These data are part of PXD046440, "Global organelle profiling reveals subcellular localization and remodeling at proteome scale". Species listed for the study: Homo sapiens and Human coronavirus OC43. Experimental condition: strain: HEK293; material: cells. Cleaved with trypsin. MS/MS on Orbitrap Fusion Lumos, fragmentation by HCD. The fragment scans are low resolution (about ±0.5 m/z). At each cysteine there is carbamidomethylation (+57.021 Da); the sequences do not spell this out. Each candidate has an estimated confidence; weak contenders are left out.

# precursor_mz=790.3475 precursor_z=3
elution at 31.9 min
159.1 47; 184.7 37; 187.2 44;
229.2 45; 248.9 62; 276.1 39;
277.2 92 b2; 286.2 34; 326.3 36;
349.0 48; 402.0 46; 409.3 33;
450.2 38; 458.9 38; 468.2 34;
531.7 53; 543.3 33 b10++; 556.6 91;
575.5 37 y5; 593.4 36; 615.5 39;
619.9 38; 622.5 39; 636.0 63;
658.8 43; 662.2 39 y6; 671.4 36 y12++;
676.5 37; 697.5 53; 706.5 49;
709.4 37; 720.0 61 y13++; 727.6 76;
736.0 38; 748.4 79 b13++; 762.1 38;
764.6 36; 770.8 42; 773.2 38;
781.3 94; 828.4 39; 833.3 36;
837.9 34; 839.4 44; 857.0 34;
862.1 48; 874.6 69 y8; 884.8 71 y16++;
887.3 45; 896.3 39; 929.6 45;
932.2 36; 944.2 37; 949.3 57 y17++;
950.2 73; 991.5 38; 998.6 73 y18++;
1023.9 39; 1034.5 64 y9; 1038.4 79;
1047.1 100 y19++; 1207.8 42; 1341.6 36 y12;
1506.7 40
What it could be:
1. M[+15.9949]EPVELDTPGHLCPDSPESSR: 99%
Modifications: oxidation on M1
Elemental formula: C97H153N27O38S2
Calculated monoisotopic mass: 2368.0311 Da
Explained intensity: 27%
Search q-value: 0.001
Order taken from the database: M1-E2, L6-T8, H11-L12, P14-D15, P17-R21